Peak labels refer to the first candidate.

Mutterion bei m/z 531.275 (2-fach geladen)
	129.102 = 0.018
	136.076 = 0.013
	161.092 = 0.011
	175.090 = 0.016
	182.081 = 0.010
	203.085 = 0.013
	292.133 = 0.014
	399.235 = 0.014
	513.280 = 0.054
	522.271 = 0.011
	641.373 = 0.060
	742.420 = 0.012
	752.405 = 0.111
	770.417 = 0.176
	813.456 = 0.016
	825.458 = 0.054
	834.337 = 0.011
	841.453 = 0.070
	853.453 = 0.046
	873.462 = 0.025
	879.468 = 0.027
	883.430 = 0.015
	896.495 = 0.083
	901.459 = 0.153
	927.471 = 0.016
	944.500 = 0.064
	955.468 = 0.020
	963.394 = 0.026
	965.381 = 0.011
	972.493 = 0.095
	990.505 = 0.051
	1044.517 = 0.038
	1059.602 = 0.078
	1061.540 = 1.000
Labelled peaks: 161.092 (y2), 292.133 (y3), 399.235 (b3), 513.280 (b4), 522.271 (p-H2O++), 641.373 (b5), 742.420 (a6), 752.405 (b6-H2O), 770.417 (b6), 873.462 (a7), 901.459 (b7), 944.500 (a8), 955.468 (b8-NH3), 972.493 (b8), 1061.540 (p)
Best hit: RELNKEMAA (very high, 99%)
PTMs: none; Chemical formula: C43H76N14O15S; Theoretical neutral mass: 1060.5335 Da; Share of listed intensity explained: 75%; Protein: Ribosome-binding protein 1 (RRBP1, Q9P2E9); Protein positions: 724-732; Species: Homo sapiens; Residues whose order the peaks leave open: R1-L3

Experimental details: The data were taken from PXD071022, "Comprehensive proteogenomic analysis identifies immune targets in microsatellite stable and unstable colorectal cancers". In terms of species, the sample is from Homo sapiens. The sample: material: primary tumor tissue (large intestine); clinical group: colorectal adenocarcinoma; extract: HLA class I peptides (W6/32 immunoprecipitation). The analysis was done without digesting the sample with a protease. Which instrument? Orbitrap Ascend.